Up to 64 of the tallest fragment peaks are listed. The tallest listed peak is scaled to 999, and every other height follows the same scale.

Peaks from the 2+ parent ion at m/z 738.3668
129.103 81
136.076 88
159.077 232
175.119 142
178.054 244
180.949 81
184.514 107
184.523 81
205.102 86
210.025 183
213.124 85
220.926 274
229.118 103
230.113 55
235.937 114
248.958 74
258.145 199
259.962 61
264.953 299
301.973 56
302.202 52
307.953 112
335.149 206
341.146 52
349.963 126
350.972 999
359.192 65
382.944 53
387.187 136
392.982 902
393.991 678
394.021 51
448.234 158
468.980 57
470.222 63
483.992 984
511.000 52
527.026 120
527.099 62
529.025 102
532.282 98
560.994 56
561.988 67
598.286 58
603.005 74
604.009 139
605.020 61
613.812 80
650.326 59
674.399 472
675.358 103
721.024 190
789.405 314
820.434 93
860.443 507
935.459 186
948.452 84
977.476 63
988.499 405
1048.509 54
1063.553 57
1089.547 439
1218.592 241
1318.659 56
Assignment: SAVETQANNLIC(+57.02)R
Confidence: 99%
Elemental formula: C59H102N20O22S | Calculated monoisotopic mass: 1474.7198 Da | Mass error: -0.5 ppm | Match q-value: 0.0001 | From protein: Zinc finger protein 217 (ZNF217, O75362) | Protein's organism: Homo sapiens | Neutral mass: 1474.719 Da
What each peak is:
860.443: y7
1089.547: y9
988.499: y8
789.405: y6
1218.592: y10
159.077: b2
335.149: y2
258.145: b3
448.234: y3
175.119: y1
387.187: b4
675.358: y5
359.192: a4
470.222: b5-H2O
650.326: y11-H2O++
598.286: b6-H2O

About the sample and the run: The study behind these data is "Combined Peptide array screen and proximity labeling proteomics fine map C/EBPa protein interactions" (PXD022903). The sample was taken from Homo sapiens. Recorded for this sample: strain: NB4; material: cells; extract: neutravidin pulldown of biotinylated proteins; method: BioID, label-free DDA, Q Exactive HF-X. The protein sample was treated with trypsin for digestion. How were the ions fragmented? By HCD.